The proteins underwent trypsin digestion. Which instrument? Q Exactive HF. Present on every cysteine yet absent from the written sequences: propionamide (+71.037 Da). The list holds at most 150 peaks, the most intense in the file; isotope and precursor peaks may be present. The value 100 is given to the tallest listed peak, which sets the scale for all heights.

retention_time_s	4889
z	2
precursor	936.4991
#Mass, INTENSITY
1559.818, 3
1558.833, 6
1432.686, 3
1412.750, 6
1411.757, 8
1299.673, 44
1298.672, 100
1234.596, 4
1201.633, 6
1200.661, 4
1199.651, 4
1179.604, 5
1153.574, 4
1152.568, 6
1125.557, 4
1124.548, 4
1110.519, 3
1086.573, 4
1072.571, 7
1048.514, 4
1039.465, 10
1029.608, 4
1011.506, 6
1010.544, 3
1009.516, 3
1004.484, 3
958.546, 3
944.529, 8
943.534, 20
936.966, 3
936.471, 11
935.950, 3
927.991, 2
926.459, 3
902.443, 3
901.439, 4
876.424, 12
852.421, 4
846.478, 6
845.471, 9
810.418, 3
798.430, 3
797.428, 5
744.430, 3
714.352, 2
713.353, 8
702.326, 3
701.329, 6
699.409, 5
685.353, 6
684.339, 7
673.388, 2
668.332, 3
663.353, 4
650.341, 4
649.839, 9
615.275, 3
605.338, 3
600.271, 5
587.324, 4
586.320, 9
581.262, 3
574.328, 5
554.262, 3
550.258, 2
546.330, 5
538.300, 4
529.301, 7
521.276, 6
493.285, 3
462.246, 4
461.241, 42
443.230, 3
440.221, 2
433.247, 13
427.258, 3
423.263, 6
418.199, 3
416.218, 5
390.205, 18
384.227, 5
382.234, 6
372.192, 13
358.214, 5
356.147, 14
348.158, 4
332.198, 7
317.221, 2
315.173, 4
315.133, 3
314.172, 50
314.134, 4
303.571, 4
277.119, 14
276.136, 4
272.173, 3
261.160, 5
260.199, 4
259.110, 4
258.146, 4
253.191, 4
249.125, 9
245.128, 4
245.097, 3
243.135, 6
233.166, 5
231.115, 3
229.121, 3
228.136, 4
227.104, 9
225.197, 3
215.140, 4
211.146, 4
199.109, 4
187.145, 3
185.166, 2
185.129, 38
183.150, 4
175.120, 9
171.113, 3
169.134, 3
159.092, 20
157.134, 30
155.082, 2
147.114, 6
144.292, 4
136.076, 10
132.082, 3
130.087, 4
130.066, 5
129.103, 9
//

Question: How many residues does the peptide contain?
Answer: Length: 15 residues.

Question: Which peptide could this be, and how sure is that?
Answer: AIEFLPEEPFLYYLK - 99%

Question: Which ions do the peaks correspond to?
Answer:
- y1-H2O+, 129.103
- y1-NH3+, 130.087
- imm Y, 136.076
- y1+, 147.114
- a2+, 157.134
- int. LP-CO, 183.150
- b2+, 185.129
- int. PE-CO, 199.109
- int. LP, 211.146
- int. IE-CO, 215.140
- int. PE, 227.104
- int. FL-CO, 233.166
- int. IE, 243.135
- int. PF, 245.128
- int. EF-CO, 249.125
- int. EF-H2O, 259.110
- y2+, 260.199
- int. FL, 261.160
- int. EF, 277.119
- b3+, 314.172
- b3+ 13C, 315.173
- int. PEE, 356.147
- int. FLP, 358.214
- int. IEF-H2O, 372.192
- int. IEF, 390.205
- y3+, 423.263
- a4+, 433.247
- int. LYY, 440.221
- b4-H2O+, 443.230
- b4+, 461.241
- b4+ 13C, 462.246
- int. PFLY, 521.276
- a5+, 546.330
- b5+, 574.328
- y4+, 586.320
- y4+ 13C, 587.324
- int. PEEPF, 600.271
- y10++, 649.839
- y10++ 13C, 650.341
- int. PFLYY, 684.339
- y5+, 699.409
- int. PEEPFL, 713.353
- int. PEEPFL 13C, 714.352
- int. PFLYYL, 797.428
- int. PFLYYL 13C, 798.430
- p-NH3++, 927.991
- y7+, 943.534
- y8+, 1072.571
- y9+, 1201.633
- y10+, 1298.672
- y10+ 13C, 1299.673
- y11+, 1411.757
- y11+ 13C, 1412.750
- y12+, 1558.833
Looks chimeric with: LGSELKLEDTLWTGLTDTHVQM(ox)PMAITAENLAVK, charge 4, m/z 936.23; its peaks: b2+ 171.113, b3+ 258.146, y3+ 317.221, y6+ 673.388, y7+ 744.430, y8+ 845.471, b10+ 1086.573, b11+ 1199.651